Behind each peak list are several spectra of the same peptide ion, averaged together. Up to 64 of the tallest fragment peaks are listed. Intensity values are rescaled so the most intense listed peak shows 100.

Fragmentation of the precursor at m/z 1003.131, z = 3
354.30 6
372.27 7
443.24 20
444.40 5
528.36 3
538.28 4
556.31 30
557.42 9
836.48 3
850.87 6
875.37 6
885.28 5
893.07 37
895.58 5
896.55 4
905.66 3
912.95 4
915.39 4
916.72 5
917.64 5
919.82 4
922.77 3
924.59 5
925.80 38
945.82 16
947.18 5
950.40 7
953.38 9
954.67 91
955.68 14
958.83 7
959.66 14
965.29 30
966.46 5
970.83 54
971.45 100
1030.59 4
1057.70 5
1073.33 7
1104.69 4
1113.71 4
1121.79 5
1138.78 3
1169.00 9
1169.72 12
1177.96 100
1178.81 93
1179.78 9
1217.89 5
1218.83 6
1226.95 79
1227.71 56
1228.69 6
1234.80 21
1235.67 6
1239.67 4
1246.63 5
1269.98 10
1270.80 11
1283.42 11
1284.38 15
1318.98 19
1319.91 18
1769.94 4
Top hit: SFHAIPIEVFSDT[Phospho]EDEKSYNIMNIK
Confidence: 25%
Runners-up: SFHAIPIEVFSDTEDEKS[Phospho]YNIMNIK, probability 25%; SFHAIPIEVFSDTEDEKSY[Phospho]NIMNIK, probability 20%; SFHAIPIEVFS[Phospho]DTEDEKSYNIMNIK, probability 20%
Identified fragments, assuming the first: 1239.67 -> y10, 1121.79 -> y18++, 1177.96 -> y19++, 1226.95 -> y20++, 1283.42 -> y21++, 1318.98 -> y22++, 372.27 -> b3, 443.24 -> b4, 556.31 -> b5, 1138.78 -> b19++, 954.67 -> b24+++, 1169.00 -> y19-H2O++, 1269.98 -> y22-H3PO4++, 354.30 -> b3-H2O, 538.28 -> b5-H2O, 528.36 -> a5, 970.83 -> prec-H3PO4+++, 444.40 -> b4 isotope, 557.42 -> b5 isotope

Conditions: Sampled organism(s): Plasmodium falciparum. Acquired with CID fragmentation. Fragment m/z values are accurate only to about 0.5.